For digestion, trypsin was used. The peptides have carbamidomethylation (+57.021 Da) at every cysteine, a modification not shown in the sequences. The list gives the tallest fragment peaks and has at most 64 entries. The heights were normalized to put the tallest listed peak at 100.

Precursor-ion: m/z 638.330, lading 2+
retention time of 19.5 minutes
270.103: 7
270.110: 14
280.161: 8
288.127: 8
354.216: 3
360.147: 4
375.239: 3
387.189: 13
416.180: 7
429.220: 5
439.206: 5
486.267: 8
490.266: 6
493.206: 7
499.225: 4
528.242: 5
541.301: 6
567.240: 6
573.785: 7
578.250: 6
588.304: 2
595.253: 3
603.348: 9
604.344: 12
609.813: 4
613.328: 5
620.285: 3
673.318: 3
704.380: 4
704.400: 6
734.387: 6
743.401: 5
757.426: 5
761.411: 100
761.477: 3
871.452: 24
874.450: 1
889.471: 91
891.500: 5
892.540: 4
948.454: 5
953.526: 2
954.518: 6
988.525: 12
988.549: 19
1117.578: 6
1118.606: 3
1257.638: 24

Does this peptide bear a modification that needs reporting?
Modifications to report: none.

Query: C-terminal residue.
It is arginine (R).

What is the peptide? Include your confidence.
ASEVQGTLDSLR, probability 0.99

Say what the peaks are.
b(3)-H2O (270.110), y(3) (375.239), b(4) (387.189), y(9)-NH3^2+ (486.267), y(4) (490.266), y(5) (603.348), b(7) (673.318), y(6) (704.400), y(7)-H2O (743.401), y(7) (761.411), y(8)-H2O (871.452), y(8) (889.471), y(9) (988.549), y(10) (1117.578)

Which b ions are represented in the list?
b4 and b7.